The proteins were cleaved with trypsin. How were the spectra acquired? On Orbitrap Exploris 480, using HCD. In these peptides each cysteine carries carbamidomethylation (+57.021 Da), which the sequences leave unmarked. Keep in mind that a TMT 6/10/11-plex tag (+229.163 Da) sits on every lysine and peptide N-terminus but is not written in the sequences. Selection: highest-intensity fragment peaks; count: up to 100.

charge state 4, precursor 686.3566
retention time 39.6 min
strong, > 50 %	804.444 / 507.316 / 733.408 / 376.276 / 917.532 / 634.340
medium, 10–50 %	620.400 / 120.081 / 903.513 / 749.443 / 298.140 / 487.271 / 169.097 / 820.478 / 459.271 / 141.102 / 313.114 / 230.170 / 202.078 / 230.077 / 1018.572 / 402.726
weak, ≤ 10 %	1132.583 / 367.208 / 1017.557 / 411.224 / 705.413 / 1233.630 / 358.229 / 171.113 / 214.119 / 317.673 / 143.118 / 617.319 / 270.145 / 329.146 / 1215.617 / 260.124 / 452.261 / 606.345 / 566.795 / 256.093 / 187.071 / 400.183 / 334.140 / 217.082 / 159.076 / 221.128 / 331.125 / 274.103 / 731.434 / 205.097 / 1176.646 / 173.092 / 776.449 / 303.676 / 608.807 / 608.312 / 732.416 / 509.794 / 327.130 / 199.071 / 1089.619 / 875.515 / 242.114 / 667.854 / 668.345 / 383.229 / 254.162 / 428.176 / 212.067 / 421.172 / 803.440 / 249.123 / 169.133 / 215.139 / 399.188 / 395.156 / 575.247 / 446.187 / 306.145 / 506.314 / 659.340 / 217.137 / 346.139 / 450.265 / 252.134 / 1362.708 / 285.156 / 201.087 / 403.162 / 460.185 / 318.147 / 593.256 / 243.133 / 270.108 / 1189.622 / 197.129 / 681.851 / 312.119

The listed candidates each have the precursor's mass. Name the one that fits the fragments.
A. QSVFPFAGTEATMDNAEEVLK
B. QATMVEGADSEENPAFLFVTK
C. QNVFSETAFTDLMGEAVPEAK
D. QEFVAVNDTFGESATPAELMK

Option D. The b and y ion matches total 3 for A, 2 for B, 2 for C and 22 for D.

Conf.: firm
Peak labels:
m/z 804.444: b5
m/z 507.316: y2
m/z 733.408: b4
m/z 376.276: y1
m/z 917.532: y6
m/z 634.340: b3
m/z 620.400: y3
m/z 120.081: immonium F
m/z 903.513: b6
m/z 749.443: y4
m/z 298.140: int. PAE
m/z 487.271: b2
m/z 169.097: int. PA
m/z 820.478: y5
m/z 459.271: y6++
m/z 141.102: int. PA-CO
m/z 313.114: int. NDT-H2O
m/z 230.170: tag ion
m/z 230.077: int. ND
m/z 1018.572: y7
m/z 1132.583: b8
m/z 1017.557: b7
m/z 411.224: int. PAEL
m/z 705.413: a4
m/z 1233.630: b9
m/z 358.229: b1
m/z 171.113: int. VA
m/z 214.119: int. VN
m/z 143.118: int. VA-CO
m/z 617.319: b3-NH3
m/z 270.145: int. ATP
m/z 329.146: int. VND
m/z 1215.617: b9-H2O
m/z 260.124: int. SAT
m/z 606.345: a3
m/z 256.093: int. GES-H2O
m/z 187.071: int. GE
m/z 400.183: int. AVND
m/z 334.140: int. FGE
m/z 217.082: int. DT
m/z 159.076: int. SA
m/z 221.128: int. TF-CO
m/z 331.125: int. NDT
m/z 274.103: int. GES
m/z 731.434: y4-H2O
m/z 205.097: int. FG
m/z 1176.646: y9
m/z 173.092: int. AT
m/z 776.449: a5
m/z 732.416: y4-NH3
m/z 509.794: y7++
m/z 199.071: int. DT-H2O
m/z 1089.619: y8
m/z 875.515: a6
m/z 242.114: int. SAT-H2O
m/z 254.162: y2++
m/z 421.172: int. DTFG
m/z 249.123: int. TF
m/z 215.139: int. EL-CO
m/z 399.188: int. TPAE
m/z 306.145: int. TFG
m/z 450.265: y6-H2O++
m/z 252.134: int. ATP-H2O
m/z 1362.708: y11
m/z 285.156: int. AVN
m/z 201.087: int. AE
m/z 243.133: int. EL